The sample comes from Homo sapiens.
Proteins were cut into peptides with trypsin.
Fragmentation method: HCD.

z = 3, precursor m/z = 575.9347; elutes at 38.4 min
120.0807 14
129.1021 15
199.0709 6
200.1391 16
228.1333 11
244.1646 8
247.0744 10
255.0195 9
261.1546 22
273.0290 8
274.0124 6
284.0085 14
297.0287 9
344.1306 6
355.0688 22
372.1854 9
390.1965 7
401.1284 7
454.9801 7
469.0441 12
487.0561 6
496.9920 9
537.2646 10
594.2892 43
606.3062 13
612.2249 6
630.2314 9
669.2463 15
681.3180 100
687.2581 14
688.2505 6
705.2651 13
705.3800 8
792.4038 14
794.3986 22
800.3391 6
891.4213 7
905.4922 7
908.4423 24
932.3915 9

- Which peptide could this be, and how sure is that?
  ESSDQTGINISGFENK 99%

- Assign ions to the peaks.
  120.0807 -> imm F, 129.1021 -> y_1-H2O, 199.0709 -> b_2-H2O, 200.1391 -> internal IN-CO, 228.1333 -> internal IN, 261.1546 -> y_2, 372.1854 -> y_3-H2O, 390.1965 -> y_3, 401.1284 -> b_4-H2O, 537.2646 -> y_4, 594.2892 -> y_5, 630.2314 -> b_6-H2O, 681.3180 -> y_6, 687.2581 -> b_7-H2O, 705.2651 -> b_7, 794.3986 -> y_7, 800.3391 -> b_8-H2O, 891.4213 -> y_8-NH3, 908.4423 -> y_8, 932.3915 -> b_9

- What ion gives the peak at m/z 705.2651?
  The signal at m/z 705.2651 is annotated b_7: the first 7 residues (ESSDQTG), charge 1+.

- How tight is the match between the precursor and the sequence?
  Calculated m/z: 575.9357; error: -1.8 ppm.